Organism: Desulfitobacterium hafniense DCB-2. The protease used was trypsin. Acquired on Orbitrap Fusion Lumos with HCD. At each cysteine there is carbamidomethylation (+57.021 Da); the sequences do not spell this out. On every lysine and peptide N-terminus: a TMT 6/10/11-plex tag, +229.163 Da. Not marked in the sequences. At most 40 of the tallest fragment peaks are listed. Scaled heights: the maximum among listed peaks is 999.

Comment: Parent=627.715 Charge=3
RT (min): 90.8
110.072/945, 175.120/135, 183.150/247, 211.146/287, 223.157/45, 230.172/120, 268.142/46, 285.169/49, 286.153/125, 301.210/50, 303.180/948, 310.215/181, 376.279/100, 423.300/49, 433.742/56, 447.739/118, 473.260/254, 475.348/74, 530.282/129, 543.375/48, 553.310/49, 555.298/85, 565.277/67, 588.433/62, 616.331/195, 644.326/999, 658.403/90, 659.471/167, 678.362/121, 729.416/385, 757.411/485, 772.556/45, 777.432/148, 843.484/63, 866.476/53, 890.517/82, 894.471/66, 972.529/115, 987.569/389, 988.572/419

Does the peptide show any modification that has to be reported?
No, none to report.

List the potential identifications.
1. SLLDGQEHIALVK: confident, 99%

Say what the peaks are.
H immonium 110.072
whole tag 230.172
y1 376.279
y2 475.348
b3 543.375
b8^2 555.298
y3 588.433
b4 658.403
y4 659.471
y5 772.556
b6 843.484
b7 972.529

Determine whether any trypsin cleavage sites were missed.
No, none.

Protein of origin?
Riboflavin biosynthesis protein RibBA (ribBA, B8FXB5), residues 229 to 241.

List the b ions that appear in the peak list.
b3, b4, b6, b7 and b8.